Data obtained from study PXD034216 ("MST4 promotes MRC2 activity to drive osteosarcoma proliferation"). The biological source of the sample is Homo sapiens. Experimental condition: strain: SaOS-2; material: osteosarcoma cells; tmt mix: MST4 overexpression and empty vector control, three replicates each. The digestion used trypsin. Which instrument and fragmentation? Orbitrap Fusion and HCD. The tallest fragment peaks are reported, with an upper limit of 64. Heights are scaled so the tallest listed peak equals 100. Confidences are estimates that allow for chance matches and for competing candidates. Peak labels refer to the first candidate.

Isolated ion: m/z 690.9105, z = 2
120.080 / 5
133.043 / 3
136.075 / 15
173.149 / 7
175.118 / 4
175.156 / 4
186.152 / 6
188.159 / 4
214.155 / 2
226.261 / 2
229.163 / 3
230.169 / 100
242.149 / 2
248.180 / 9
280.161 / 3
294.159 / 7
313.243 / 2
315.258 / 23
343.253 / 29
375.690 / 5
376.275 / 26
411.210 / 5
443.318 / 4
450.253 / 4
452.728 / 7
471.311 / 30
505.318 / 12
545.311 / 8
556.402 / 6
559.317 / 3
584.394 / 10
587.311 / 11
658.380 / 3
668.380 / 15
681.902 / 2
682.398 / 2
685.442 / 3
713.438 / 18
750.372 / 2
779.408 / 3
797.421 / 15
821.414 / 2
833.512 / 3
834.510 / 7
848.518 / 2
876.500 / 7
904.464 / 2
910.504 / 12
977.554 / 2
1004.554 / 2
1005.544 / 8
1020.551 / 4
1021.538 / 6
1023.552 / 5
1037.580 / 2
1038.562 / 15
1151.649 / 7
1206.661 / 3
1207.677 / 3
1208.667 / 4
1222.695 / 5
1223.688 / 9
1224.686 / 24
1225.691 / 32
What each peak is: y(1) (376.275), y(2) (505.318), y(3) (668.380), y(4) (797.421), y(5) (910.504), y(6) (1038.562), b(1) (343.253), b(2) (471.311), b(3) (584.394), b(4) (713.438), b(5) (876.500), b(6) (1005.544), y(4)-H2O (779.408), y(6)-H2O (1020.551), y(6)-NH3 (1021.538), a(1) (315.258), a(2) (443.318), a(3) (556.402), a(4) (685.442), parent-H2O^2 (681.902), parent-NH3^2 (682.398), int. QI-CO (214.155), int. QI (242.149), immonium Y (136.075), whole tag (230.169)
Peptide matches:
#1 [TMT6plex]-IQIEYEK[TMT6plex] (0.65)
#2 [TMT6plex]-IQEIYEK[TMT6plex] (0.10)
The order of two neighbouring residues is in doubt.